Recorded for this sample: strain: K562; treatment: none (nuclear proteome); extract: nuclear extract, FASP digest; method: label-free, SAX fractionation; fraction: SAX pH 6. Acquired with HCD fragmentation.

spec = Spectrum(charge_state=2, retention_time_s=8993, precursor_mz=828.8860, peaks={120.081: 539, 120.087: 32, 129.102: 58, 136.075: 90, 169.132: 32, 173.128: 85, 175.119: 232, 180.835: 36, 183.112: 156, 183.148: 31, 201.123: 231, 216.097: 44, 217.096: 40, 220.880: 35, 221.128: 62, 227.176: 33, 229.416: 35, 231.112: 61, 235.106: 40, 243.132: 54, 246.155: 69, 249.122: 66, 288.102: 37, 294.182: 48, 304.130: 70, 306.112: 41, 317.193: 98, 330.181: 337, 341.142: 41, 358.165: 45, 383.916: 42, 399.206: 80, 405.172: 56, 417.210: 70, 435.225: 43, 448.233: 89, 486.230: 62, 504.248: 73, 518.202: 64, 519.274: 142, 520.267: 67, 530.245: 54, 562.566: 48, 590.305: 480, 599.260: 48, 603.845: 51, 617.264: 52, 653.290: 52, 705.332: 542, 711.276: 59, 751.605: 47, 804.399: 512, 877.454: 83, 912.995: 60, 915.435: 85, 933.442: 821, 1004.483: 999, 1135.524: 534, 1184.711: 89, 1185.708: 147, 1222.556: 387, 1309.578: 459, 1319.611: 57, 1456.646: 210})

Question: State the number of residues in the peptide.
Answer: 16 residues long.

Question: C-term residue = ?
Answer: R (arginine).

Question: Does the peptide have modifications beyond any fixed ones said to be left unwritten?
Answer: No modifications to list.

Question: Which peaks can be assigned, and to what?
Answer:
ion	m/z
y1	175.119
y2	246.155
y3	317.193
y4	448.233
y5	519.274
y6	590.305
y7	705.332
y8	804.399
y9	933.442
y10	1004.483
y11	1135.524
y12	1222.556
y13	1309.578
y14	1456.646
b2	201.123
b4	435.225
b6	653.290
y9-H2O	915.435
b2-H2O	183.112
b3-H2O	330.181
b4-H2O	417.210
b5-H2O	504.248
a2	173.128
internal FS-H2O	217.096
internal TF-CO	221.128
internal TF-H2O	231.112
internal FS	235.106
internal TF	249.122
internal SSM-H2O	288.102
internal SSM	306.112
immonium F	120.081

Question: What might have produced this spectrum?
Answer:
1) VTFSSMAEVDAAMAAR: firm, 99%

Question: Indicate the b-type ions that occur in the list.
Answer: b2, b4 and b6.